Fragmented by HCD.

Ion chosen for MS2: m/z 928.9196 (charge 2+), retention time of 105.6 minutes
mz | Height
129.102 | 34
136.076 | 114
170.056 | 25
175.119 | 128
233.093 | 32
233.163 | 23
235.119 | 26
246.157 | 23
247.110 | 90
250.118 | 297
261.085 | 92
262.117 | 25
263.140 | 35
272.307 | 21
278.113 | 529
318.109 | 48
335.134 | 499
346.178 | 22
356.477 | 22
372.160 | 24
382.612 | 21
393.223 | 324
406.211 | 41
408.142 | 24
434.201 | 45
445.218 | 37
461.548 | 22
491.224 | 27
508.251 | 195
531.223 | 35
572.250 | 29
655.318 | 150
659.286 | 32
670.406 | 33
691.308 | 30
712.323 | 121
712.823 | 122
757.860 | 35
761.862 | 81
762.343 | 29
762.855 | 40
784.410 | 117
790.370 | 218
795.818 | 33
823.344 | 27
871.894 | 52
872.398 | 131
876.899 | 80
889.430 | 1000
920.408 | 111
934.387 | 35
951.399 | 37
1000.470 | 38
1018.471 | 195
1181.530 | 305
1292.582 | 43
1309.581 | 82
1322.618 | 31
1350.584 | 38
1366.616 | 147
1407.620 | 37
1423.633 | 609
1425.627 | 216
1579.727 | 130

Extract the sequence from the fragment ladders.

Precursor: m/z 928.9196; charge: 2+; neutral mass: 1855.825 Da.

For the y series, read from the C-terminus and start from water plus a proton (19.018):
y1 175.119: +156.101 = R
y2 246.157: +71.038 = A
y3 393.223: +147.066 = F
y4 508.251: +115.028 = D
y5 655.318: +147.067 = F
y7 889.430: +234.112 = a gap consistent with A + Y, or F + S, or H + P
y8 1018.471: +129.041 = E
y9 1181.530: +163.059 = Y
y10 1309.581: +128.051 = Q
y11 1366.616: +57.035 = G
y12 1423.633: +57.017 = G
y(n) 1579.727: +156.094 = a gap consistent with R, or G + V
Taking the last y ion from MH+ leaves 277.10 = a gap consistent with N + Y

b series, read from the N-terminus, starting from a proton (1.007):
b2 278.113: +277.106 = a gap consistent with N + Y
b3 335.134: +57.021 = G
b4 434.201: +99.067 = V
b5 491.224: +57.023 = G

Putting the steps together: <gap 277.106>GVGGQYE<gap 234.112>FDFAR. This is not a full sequence.

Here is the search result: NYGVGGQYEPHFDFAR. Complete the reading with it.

277.106 = NY (calculated 277.106)
234.112 = PH (calculated 234.112)
The peptide's calculated mass is 1855.828 Da.

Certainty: 0.99
Ions assigned:
ion	m/z
y1 +R	175.119
y2 +A	246.157
y3 +F	393.223
y4 +D	508.251
y5 +F	655.318
y7 +PH	889.430
y8 +E	1018.471
y9 +Y	1181.530
y10 +Q	1309.581
y11 +G	1366.616
y12 +G	1423.633
y12++	712.323
y13++ +V	761.862
y14 +G	1579.727
y14++	790.370
y15++ +Y	871.894
b2 +NY	278.113
b3 +G	335.134
b4 +V	434.201
b5 +G	491.224
y7-NH3	872.398
y8-H2O	1000.470
y10-NH3	1292.582
b2-NH3	261.085
b3-NH3	318.109
b6-NH3	531.223
a2	250.118
a4	406.211
parent-NH3++	920.408
int(PH)	235.119
imm(Y)	136.076
y12++ iso1	712.823